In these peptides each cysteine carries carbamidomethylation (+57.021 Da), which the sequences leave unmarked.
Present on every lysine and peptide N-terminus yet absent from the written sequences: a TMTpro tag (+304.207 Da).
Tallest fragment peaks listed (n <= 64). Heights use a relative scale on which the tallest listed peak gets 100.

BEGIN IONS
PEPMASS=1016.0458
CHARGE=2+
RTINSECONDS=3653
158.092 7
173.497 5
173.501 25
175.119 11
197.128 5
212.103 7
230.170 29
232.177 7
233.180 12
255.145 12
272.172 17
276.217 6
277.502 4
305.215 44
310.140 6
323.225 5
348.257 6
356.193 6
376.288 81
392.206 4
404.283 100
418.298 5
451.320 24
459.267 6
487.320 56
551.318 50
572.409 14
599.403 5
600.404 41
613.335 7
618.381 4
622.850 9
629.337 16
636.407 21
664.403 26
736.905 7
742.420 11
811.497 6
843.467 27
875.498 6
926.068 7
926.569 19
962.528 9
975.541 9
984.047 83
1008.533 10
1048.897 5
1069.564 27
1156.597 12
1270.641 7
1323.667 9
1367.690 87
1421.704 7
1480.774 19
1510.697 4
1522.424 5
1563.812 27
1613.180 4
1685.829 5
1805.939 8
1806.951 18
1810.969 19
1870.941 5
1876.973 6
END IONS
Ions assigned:
mz,ion
175.119,y1 +R
272.172,y2 +P
629.337,y6
742.420,y7 +L
843.467,y8 +T
1069.564,y10 +PE
1156.597,y11 +S
1270.641,y12 +N
1367.690,y13 +P
1480.774,y14 +L
404.283,b1 +V
551.318,b2 +M[Oxidation]
664.403,b3 +L
875.498,b5 +PN
962.528,b6 +S
158.092,y1-NH3
255.145,y2-NH3
356.193,y3-NH3
1563.812,y15-CH4SO
487.320,b2-CH4SO
600.404,b3-CH4SO
811.497,b5-CH4SO
376.288,a1
636.407,a3
984.047,p-CH4SO++
212.103,int PN
305.215,tag ion
Leading candidate: VM[Oxidation]LPNSPETLGQATPR
Confidence: 99%
PTMs: oxidation on M2
Molecular formula: C81[13C]7H148N22[15N]2O28S
Calculated mass: 2030.0791 Da
Mass error: -1.0 ppm
Share of listed intensity explained: 71%
Cleavages seen: 11 of 15
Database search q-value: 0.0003
Taxon: Rattus norvegicus
Order not shown by the fragments: P7-E8, G11-T14

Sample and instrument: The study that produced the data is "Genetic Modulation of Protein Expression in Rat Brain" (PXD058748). The specimen is from Rattus norvegicus. Sample details: material: whole brain. Cleavage enzyme: trypsin. Instrument used: Orbitrap Fusion. Fragmentation used: HCD.